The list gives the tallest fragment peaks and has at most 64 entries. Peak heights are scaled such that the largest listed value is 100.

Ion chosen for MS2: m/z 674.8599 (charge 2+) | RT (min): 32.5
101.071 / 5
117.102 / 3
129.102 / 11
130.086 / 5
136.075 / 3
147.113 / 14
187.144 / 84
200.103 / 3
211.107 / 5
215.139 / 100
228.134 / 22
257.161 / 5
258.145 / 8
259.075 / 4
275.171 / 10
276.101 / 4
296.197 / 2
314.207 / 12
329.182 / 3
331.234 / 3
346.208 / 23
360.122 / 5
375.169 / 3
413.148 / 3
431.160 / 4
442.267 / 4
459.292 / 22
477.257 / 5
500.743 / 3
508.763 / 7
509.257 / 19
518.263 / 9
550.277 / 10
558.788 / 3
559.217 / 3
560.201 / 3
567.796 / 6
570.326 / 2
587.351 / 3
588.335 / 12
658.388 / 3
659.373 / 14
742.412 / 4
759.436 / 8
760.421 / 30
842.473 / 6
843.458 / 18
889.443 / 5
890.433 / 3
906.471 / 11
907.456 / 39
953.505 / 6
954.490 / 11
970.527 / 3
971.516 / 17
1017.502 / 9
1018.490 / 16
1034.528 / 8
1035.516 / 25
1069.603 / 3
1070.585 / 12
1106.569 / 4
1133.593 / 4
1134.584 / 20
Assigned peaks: 147.113 is y1+ +K, 275.171 is y2+ +Q, 346.208 is y3+ +A, 459.292 is y4+ +L, 588.335 is y5+ +Q[+0.9840], 659.373 is y6+ +A, 760.421 is y7+ +T, 907.456 is y8+ +M[+15.9949], 1035.516 is y9+ +Q, 518.263 is y9++, 1134.584 is y10+ +V, 567.796 is y10++, 215.139 is b2+ +TL, 314.207 is b3+ +V, 442.267 is b4+ +Q, 890.433 is b8+, 129.102 is y1-H2O+, 130.086 is y1-NH3+, 257.161 is y2-H2O+, 258.145 is y2-NH3+, 329.182 is y3-NH3+, 742.412 is y7-H2O+, 843.458 is y8-CH4SO+, 889.443 is y8-H2O+, 971.516 is y9-CH4SO+, 1017.502 is y9-H2O+, 1018.490 is y9-NH3+, 509.257 is y9-H2O++, 1070.585 is y10-CH4SO+, 558.788 is y10-H2O++, 296.197 is b3-H2O+, 187.144 is a2+, 200.103 is internal AQ, 228.134 is internal VQ, 276.101 is internal QM[+15.9949], 375.169 is internal VQM[+15.9949], 101.071 is immonium Q
Best candidate: TLVQM[+15.9949]TAQ[+0.9840]LAQK
Match probability: 95%
Modifications: oxidation on M5 and deamidation on Q8; Calculated mass: 1347.7068 Da; Precursor mass error: -1.2 ppm; Intensity explained: 82%; Stretches of unproven order: T1-L2

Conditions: The specimen is from Prevotella intermedia ATCC 25611 = DSM 20706. Recorded for this sample: strain: ATCC 25611. Proteins were subjected to digestion with trypsin. Measurements were performed with Orbitrap Fusion Lumos as the instrument.